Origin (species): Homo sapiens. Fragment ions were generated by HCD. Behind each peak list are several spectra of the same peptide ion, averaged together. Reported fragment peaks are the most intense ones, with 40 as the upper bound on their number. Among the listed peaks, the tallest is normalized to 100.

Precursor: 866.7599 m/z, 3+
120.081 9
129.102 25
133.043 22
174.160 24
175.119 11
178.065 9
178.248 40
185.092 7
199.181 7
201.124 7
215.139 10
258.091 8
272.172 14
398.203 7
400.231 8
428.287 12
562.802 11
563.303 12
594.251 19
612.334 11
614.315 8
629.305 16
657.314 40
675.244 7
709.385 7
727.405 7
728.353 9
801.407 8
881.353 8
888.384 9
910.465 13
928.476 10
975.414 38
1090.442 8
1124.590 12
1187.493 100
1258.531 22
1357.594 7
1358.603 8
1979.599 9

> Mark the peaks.
175.119: y1, 272.172: y2, 400.231: y3, 657.314: y5, 728.353: y6, 888.384: y7, 975.414: y8, 1090.442: y9, 1187.493: y10, 594.251: y10^2+, 1258.531: y11, 1357.594: y12, 215.139: b2, 614.315: b7, 727.405: b8, 928.476: b11, 709.385: b8-H2O, 910.465: b11-H2O, 1124.590: b13-H2O, 185.092: internal-PS, 201.124: internal-SI, 258.091: internal-PC(cam), 133.043: imm C(cam), 1358.603: y12 isotope

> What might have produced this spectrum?
1. ITSGPSAIGGSITVVAPDSC(cam)APC(cam)QPR [0.99]

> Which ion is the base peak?
m/z 1187.493: y10, the last 10 residues (PDSCAPCQPR), charge 1+.

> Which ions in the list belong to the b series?
b2, b7, b8 and b11.

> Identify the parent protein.
Keratin, type II cuticular Hb5 (KRT85, P78386), residues 467 to 492.

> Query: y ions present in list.
y1, y2, y3, y5, y6, y7, y8, y9, y10, y11 and y12.